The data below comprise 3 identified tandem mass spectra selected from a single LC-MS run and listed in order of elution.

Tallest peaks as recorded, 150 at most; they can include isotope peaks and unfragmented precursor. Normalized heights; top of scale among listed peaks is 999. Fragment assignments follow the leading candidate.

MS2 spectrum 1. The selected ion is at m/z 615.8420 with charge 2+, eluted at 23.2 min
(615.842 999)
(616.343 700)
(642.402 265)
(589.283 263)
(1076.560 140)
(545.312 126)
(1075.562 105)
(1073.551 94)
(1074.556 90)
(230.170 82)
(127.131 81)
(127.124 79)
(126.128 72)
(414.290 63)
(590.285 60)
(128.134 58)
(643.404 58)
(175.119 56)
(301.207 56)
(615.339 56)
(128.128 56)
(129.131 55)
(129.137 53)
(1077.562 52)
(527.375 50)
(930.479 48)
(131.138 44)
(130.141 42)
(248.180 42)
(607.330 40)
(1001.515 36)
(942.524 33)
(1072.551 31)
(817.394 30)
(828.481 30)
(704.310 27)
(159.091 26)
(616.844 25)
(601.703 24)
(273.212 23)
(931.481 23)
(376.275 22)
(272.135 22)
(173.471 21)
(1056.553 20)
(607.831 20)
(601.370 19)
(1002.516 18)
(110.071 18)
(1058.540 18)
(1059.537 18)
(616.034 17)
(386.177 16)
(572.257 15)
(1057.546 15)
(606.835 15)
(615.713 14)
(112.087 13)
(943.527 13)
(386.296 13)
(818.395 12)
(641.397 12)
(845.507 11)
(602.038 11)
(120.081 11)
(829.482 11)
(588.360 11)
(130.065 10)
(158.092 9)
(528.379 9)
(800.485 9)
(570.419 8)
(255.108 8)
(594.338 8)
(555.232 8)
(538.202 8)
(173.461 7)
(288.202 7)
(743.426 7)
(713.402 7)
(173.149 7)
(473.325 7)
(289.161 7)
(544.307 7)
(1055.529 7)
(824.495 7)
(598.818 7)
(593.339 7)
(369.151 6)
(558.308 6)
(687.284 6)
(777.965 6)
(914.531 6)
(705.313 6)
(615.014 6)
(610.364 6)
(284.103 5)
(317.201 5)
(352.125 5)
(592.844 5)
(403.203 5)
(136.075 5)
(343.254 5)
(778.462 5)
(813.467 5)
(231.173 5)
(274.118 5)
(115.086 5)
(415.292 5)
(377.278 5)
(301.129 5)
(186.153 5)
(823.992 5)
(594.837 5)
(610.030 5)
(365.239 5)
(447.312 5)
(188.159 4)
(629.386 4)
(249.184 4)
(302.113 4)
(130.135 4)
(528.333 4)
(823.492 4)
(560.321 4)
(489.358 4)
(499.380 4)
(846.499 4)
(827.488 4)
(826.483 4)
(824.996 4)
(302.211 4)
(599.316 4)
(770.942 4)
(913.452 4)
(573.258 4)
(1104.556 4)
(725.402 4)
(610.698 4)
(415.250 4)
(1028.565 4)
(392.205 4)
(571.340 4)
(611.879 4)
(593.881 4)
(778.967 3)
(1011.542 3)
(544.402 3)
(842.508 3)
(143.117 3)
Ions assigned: 175.119 (y1 +R) | 289.161 (y2 +N) | 403.203 (y3 +N) | 589.283 (y4 +W) | 704.310 (y5 +D) | 817.394 (y6 +I) | 930.479 (y7 +L) | 301.207 (b1 +[+229.1629]-A) | 414.290 (b2 +L) | 527.375 (b3 +I) | 642.402 (b4 +D) | 828.481 (b5 +W) | 942.524 (b6 +N) | 158.092 (y1-NH3) | 272.135 (y2-NH3) | 386.177 (y3-NH3) | 572.257 (y4-NH3) | 687.284 (y5-NH3) | 913.452 (y7-NH3) | 273.212 (a1) | 386.296 (a2) | 499.380 (a3) | 800.485 (a5) | 914.531 (a6) | 606.835 (precursor-H2O^2) | 607.330 (precursor-NH3^2) | 615.842 (precursor^2) | 274.118 (internal-DW-CO) | 301.129 (internal-WN) | 302.113 (internal-DW) | 112.087 (Imm-R-NH3) | 159.091 (Imm-W) | 230.170 (cleaved tag) | 126.128 (reporter ion) | 127.124 (reporter ion) | 127.131 (reporter ion) | 128.128 (reporter ion) | 128.134 (reporter ion) | 129.131 (reporter ion) | 129.137 (reporter ion) | 130.135 (reporter ion) | 130.141 (reporter ion) | 131.138 (reporter ion) | 231.173 (cleaved tag M+1) | 302.211 (b1 M+1) | 415.292 (b2 M+1) | 528.379 (b3 M+1) | 573.258 (y4-NH3 M+1) | 590.285 (y4 M+1) | 607.831 (precursor-NH3^2 M+1) | 616.343 (precursor^2 M+1) | 616.844 (precursor^2 M+2) | 643.404 (b4 M+1) | 705.313 (y5 M+1) | 818.395 (y6 M+1) | 829.482 (b5 M+1) | 931.481 (y7 M+1) | 943.527 (b6 M+1)
Suggested sequence: [+229.1629]-ALIDWNNR
Match confidence: 0.99
Alternatives: nothing close
Precursor error: -2.0 ppm
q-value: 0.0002
Protein match: NAD(+) diphosphatase (CTHT_0023570, G0S500)

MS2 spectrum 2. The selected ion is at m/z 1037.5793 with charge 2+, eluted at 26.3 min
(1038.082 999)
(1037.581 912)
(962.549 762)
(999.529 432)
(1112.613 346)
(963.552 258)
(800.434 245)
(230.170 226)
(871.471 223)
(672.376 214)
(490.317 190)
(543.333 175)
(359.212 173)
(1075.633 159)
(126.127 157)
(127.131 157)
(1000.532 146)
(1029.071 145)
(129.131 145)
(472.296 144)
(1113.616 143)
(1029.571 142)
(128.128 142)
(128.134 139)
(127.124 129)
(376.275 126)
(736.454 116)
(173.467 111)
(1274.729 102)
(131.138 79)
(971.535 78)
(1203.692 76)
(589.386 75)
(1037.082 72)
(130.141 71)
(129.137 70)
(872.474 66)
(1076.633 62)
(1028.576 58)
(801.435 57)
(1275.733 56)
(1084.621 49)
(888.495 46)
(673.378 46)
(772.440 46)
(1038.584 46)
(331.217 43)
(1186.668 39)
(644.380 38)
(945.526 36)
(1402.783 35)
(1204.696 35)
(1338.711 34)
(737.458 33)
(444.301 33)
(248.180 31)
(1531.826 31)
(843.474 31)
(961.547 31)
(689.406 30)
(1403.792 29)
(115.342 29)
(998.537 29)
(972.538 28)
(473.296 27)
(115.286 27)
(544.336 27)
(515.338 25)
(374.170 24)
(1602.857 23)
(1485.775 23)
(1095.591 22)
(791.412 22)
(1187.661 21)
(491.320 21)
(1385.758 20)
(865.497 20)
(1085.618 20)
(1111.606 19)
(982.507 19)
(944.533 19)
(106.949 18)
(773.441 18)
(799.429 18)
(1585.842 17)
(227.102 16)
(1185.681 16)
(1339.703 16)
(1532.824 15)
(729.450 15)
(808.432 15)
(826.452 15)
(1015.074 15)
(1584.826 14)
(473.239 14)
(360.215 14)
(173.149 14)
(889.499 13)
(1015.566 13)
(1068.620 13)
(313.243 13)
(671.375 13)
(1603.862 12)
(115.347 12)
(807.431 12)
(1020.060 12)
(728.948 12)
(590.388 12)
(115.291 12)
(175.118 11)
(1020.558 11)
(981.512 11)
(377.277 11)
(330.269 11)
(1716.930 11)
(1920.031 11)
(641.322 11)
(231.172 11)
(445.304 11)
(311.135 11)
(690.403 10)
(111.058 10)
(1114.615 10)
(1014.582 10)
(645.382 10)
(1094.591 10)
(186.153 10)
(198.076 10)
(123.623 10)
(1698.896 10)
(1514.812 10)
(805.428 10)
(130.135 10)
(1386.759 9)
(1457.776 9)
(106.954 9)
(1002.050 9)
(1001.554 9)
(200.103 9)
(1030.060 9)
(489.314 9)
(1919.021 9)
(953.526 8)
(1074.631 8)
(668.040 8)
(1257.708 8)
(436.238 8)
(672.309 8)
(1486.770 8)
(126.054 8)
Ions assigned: 376.275 (y1 +K[+229.1629]) | 490.317 (y2 +N) | 589.386 (y3 +V) | 736.454 (y4 +F) | 865.497 (y5 +E) | 962.549 (y6 +P) | 1075.633 (y7 +L) | 1203.692 (y8 +Q) | 1274.729 (y9 +A) | 1402.783 (y10 +Q) | 1531.826 (y11 +E) | 1602.857 (y12 +A) | 359.212 (b1 +[+229.1629]-E) | 472.296 (b2 +L) | 543.333 (b3 +A) | 672.376 (b4 +E) | 800.434 (b5 +Q) | 871.471 (b6 +A) | 999.529 (b7 +Q) | 1112.613 (b8 +L) | 1338.711 (b10 +PE) | 1485.775 (b11 +F) | 1698.896 (b13 +VN) | 944.533 (y6-H2O) | 945.526 (y6-NH3) | 1185.681 (y8-H2O) | 1186.668 (y8-NH3) | 1257.708 (y9-NH3) | 1385.758 (y10-NH3) | 1514.812 (y11-NH3) | 1585.842 (y12-NH3) | 981.512 (b7-H2O) | 982.507 (b7-NH3) | 1095.591 (b8-NH3) | 331.217 (a1) | 444.301 (a2) | 515.338 (a3) | 644.380 (a4) | 772.440 (a5) | 843.474 (a6) | 971.535 (a7) | 1084.621 (a8) | 1457.776 (a11) | 1028.576 (precursor-H2O^2) | 1029.071 (precursor-NH3^2) | 1037.581 (precursor^2) | 200.103 (internal-QA) | 227.102 (internal-PE) | 374.170 (internal-PEF) | 473.239 (internal-PEFV) | 230.170 (cleaved tag) | 126.127 (reporter ion) | 127.124 (reporter ion) | 127.131 (reporter ion) | 128.128 (reporter ion) | 128.134 (reporter ion) | 129.131 (reporter ion) | 129.137 (reporter ion) | 130.135 (reporter ion) | 130.141 (reporter ion) | 131.138 (reporter ion) | 231.172 (cleaved tag M+1) | 360.215 (b1 M+1) | 377.277 (y1 M+1) | 445.304 (a2 M+1) | 473.296 (b2 M+1) | 491.320 (y2 M+1) | 544.336 (b3 M+1) | 590.388 (y3 M+1) | 645.382 (a4 M+1) | 673.378 (b4 M+1) | 737.458 (y4 M+1) | 773.441 (a5 M+1) | 801.435 (b5 M+1) | 872.474 (b6 M+1) | 963.552 (y6 M+1) | 972.538 (a7 M+1) | 1000.532 (b7 M+1) | 1029.571 (precursor-NH3^2 M+1) | 1038.082 (precursor^2 M+1) | 1038.584 (precursor^2 M+2) | 1076.633 (y7 M+1) | 1085.618 (a8 M+1) | 1113.616 (b8 M+1) | 1114.615 (b8 M+2) | 1187.661 (y8-NH3 M+1) | 1204.696 (y8 M+1) | 1275.733 (y9 M+1) | 1386.759 (y10-NH3 M+1) | 1403.792 (y10 M+1) | 1486.770 (b11 M+1) | 1532.824 (y11 M+1) | 1603.862 (y12 M+1)
Suggested sequence: [+229.1629]-ELAEQAQLPEFVNK[+229.1629]
Match confidence: 0.99
Alternatives: nothing close
Precursor error: -3.4 ppm
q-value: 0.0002
Protein match: Citrate synthase (CTHT_0010810, G0S0Q0)

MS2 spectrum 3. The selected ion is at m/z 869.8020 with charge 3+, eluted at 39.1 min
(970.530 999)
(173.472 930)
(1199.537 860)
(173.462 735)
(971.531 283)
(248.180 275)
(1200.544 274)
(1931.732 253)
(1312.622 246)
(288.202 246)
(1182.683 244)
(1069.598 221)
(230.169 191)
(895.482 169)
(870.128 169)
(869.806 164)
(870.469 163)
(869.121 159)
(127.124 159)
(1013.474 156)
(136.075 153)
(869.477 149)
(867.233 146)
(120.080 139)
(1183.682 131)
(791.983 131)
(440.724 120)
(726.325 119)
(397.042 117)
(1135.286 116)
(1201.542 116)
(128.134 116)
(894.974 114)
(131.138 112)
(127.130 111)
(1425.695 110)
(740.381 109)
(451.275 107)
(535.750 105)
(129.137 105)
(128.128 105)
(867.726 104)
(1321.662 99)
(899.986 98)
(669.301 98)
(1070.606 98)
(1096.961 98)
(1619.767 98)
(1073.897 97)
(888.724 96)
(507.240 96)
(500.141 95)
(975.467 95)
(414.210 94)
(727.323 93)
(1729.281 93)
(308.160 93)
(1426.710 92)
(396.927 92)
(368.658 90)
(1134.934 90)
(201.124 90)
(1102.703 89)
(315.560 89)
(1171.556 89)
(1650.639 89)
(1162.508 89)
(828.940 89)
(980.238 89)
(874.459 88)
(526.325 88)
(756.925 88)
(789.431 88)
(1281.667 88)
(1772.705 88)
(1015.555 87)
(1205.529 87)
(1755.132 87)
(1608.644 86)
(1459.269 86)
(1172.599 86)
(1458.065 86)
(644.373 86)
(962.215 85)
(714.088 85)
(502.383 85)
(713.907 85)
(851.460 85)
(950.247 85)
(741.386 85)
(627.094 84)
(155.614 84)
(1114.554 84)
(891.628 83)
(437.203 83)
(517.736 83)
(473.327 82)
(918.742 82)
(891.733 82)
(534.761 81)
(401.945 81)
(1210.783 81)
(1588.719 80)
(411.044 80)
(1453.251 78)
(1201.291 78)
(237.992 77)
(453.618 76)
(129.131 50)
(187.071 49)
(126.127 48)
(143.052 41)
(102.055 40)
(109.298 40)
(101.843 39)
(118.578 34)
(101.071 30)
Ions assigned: 288.202 (y2 +IR) | 644.373 (y6) | 970.530 (y9 +PQT) | 1069.598 (y10 +V) | 1182.683 (y11 +I) | 740.381 (b4) | 1013.474 (b7 +SAD) | 1199.537 (b9 +GE) | 1312.622 (b10 +I) | 1425.695 (b11 +L) | 101.071 (Imm-Q) | 102.055 (Imm-E) | 120.080 (Imm-F) | 136.075 (Imm-Y) | 230.169 (cleaved tag) | 126.127 (reporter ion) | 127.124 (reporter ion) | 127.130 (reporter ion) | 128.128 (reporter ion) | 128.134 (reporter ion) | 129.131 (reporter ion) | 129.137 (reporter ion) | 131.138 (reporter ion) | 741.386 (b4 M+1) | 971.531 (y9 M+1) | 1070.606 (y10 M+1) | 1183.682 (y11 M+1) | 1200.544 (b9 M+1) | 1201.542 (b9 M+2) | 1426.710 (b11 M+1)
Suggested sequence: [+229.1629]-EAFYSADGEILIVPQTGALDIR
Match confidence: 0.90
Alternatives: nothing close
Precursor error: +1.8 ppm
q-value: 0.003
Protein match: homogentisate 1,2-dioxygenase (CTHT_0044520, G0S946)

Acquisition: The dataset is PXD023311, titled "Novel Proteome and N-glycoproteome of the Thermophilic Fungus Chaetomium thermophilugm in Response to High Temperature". Origin (species): Thermochaetoides thermophila. Sample details: strain: CGMCC 3.17990; material: mycelium; medium: CCM medium; time: 3 days growth; temperature: 30, 50 and 55 °C mixed in one TMT set; fraction: 15. Digestion enzyme: trypsin. Fragmentation: HCD; instrument: Q Exactive Plus.